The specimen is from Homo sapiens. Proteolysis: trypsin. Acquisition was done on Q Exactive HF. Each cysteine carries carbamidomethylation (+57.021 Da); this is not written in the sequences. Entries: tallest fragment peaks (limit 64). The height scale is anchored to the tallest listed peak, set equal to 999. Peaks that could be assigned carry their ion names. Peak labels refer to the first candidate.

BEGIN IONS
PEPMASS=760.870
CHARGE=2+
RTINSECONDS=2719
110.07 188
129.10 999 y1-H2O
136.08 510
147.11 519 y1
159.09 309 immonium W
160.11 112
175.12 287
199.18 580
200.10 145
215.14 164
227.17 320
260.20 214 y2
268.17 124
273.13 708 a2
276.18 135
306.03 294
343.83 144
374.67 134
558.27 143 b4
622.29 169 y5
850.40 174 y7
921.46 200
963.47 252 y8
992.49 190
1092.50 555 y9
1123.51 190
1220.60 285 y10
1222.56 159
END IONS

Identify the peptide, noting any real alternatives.
NWKEIVESCDLK
Probability: 0.90